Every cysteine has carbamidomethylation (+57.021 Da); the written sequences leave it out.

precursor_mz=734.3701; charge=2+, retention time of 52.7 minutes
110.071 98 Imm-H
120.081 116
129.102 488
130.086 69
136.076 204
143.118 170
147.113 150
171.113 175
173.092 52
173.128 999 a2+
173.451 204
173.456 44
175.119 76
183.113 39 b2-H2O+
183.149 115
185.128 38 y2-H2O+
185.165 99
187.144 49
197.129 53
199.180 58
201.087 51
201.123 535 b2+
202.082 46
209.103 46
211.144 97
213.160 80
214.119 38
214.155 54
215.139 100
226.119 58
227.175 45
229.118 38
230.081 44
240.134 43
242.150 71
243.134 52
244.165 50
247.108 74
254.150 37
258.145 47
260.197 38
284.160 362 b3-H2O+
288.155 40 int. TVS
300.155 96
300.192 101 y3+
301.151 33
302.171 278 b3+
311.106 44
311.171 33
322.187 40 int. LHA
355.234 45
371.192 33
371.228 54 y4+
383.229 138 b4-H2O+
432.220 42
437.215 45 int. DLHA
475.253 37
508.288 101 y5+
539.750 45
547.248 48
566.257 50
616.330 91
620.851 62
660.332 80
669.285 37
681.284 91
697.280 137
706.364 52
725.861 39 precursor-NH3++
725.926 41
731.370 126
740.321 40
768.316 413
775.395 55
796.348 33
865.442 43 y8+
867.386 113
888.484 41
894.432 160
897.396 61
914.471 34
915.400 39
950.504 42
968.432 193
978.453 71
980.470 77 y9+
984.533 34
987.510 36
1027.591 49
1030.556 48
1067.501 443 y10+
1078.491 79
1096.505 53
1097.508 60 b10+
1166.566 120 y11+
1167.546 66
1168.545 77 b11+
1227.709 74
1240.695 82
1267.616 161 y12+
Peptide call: SITVSDEDLHAPLA
Match confidence: very strong
Mods: none
Chemical formula: C63H102N16O24
Mass error: +0.2 ppm
Species: Sulfurospirillum multivorans
Measured neutral mass: 1466.726 Da
Order not shown by the fragments: S1-I2, E7-L9, P12-A14

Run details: Organisms in this study: Sulfurospirillum multivorans and Sulfurospirillum cavolei NBRC 109482. Sample conditions: material: cells; extract: crude extract, short SDS gel cleanup. The protease used was trypsin. Spectra from Orbitrap Fusion, fragmentation method HCD.